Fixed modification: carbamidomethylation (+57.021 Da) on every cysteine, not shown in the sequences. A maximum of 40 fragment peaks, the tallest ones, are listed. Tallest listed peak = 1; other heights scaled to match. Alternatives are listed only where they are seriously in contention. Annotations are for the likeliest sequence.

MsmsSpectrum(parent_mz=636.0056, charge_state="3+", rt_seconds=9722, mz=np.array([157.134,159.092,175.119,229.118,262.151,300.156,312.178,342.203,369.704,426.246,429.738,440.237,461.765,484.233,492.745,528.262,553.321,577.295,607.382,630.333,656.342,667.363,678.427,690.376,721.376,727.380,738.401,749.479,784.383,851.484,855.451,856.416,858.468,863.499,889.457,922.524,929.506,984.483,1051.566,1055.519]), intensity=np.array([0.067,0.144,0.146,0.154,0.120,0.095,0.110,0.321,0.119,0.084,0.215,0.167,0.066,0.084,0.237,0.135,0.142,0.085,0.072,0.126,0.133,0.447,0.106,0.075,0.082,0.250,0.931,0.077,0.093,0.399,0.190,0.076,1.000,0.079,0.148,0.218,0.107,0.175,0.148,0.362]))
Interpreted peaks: {"175.119": "y1 +R", "312.178": "y2 +H", "440.237": "y3 +Q", "553.321": "y4 +L", "667.363": "y5 +N", "738.401": "y6 +A", "369.704": "y6++", "851.484": "y7 +I", "426.246": "y7++", "922.524": "y8 +A", "461.765": "y8++", "1051.566": "y9 +E", "784.383": "y14++", "889.457": "y16++ +PL", "656.342": "b6", "727.380": "b7 +A", "984.483": "b9 +QE", "492.745": "b9++", "1055.519": "b10 +A", "528.262": "b10++", "721.376": "y6-NH3", "484.233": "b9-NH3++", "630.333": "p-NH3+++"}
Possible identities:
- KPLMDAAQEAIANLQHR (near certain, 99%)
Chemical formula: C81H136N26O25S
Calculated monoisotopic mass: 1904.9891 Da
Precursor error: +3.1 ppm
Intensity explained: 62%
Residues the ladder does not order: P2-L3, M4-A6
Likely interfering peptide: LDLAPALSIDSR, charge 2, m/z 635.86; its peaks: b2 229.118, y2 262.151, b3 342.203, y5 577.295, y6 690.376, y8 858.468, y9 929.506

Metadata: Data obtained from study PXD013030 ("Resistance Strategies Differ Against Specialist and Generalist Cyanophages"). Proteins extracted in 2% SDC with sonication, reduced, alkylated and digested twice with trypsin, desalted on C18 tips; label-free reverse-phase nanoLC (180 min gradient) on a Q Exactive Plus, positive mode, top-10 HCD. Digestion of the proteins employed trypsin. Fragmentation: HCD.